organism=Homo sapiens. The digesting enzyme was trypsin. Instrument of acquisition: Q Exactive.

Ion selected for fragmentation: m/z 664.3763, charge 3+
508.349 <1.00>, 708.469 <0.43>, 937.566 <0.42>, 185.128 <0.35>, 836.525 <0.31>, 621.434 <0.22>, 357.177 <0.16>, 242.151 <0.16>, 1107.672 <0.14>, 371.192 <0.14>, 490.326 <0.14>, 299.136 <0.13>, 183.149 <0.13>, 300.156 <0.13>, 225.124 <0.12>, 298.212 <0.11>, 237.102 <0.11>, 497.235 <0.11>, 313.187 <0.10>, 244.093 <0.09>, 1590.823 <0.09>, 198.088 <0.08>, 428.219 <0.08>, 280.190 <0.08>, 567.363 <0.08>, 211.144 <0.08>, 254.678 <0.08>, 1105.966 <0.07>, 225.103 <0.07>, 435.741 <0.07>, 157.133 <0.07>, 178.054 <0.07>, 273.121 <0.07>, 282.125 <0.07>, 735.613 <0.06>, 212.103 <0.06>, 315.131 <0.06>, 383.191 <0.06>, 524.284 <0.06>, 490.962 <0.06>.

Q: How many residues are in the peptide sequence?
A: 19 residues.

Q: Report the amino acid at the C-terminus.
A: R, that is, arginine.

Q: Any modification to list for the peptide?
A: Yes, this peptide has a heavy SILAC label on R19.

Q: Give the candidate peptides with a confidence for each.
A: LQDALASNAGLTQSIPILR(+10.01)
Confidence: almost certain, 99%
Not ruled out: none

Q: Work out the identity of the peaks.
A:
| m/z | ion |
|---|---|
| 185.128 | y1 |
| 298.212 | y2 |
| 508.349 | y4 |
| 254.678 | y4++ |
| 621.434 | y5 |
| 708.469 | y6 |
| 836.525 | y7 |
| 937.566 | y8 |
| 1107.672 | y10 |
| 242.151 | b2 |
| 357.177 | b3 |
| 428.219 | b4 |
| 225.124 | b2-NH3 |
| 183.149 | int(IP-CO) |
| 211.144 | int(IP) |
| 244.093 | int(QD) |
| 273.121 | int(ASN) |
| 300.156 | int(DAL) |
| 315.131 | int(QDA) |
| 371.192 | int(DALA) |

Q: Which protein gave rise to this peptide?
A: Protein PRRC2B (PRRC2B, Q5JSZ5), residues 1813 to 1831.

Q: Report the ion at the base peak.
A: The peak at m/z 508.349 is the ion y4, which here means the last 4 residues (PILR), charge 1+.

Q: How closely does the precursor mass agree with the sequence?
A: Theory gives m/z 664.3768; the error is then -0.8 ppm.